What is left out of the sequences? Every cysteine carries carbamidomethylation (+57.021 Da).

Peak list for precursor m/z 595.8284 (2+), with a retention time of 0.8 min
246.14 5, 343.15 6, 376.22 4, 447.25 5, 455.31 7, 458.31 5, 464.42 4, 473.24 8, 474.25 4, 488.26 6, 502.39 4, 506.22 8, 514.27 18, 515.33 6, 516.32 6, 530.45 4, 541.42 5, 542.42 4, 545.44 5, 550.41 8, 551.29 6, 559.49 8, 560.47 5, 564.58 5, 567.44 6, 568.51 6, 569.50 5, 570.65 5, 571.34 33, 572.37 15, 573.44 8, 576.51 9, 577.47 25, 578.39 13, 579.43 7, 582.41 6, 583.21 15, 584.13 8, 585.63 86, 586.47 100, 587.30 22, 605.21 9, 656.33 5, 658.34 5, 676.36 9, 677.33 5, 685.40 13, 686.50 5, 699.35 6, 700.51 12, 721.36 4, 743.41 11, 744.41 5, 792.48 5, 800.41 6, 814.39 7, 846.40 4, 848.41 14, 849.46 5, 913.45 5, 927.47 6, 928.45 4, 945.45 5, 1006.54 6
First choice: [Delta:H(2)C(2)]-SAGTYVQIVAR
Match probability: 0.85
Cleavages seen: 7 of 10
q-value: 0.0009
Measured neutral mass: 1189.642 Da
Residues the ladder does not order: S1-A2, G3-T4, A10-R11
Peak assignments:
* 246.14 = y2
* 458.31 = y4
* 586.47 = y5
* 685.40 = y6
* 848.41 = y7
* 1006.54 = y9
* 343.15 = b4
* 506.22 = b5
* 605.21 = b6
* 846.40 = b8
* 945.45 = b9
* 488.26 = b5-H2O
* 927.47 = b9-H2O
* 686.50 = y6 M+1
* 849.46 = y7 M+1

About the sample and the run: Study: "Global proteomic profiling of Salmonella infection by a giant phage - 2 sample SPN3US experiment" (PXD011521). Peptides were produced with trypsin as the protease. The peptides were measured on LTQ Orbitrap Velos. Fragment masses are of low resolution, good to about 0.5 m/z.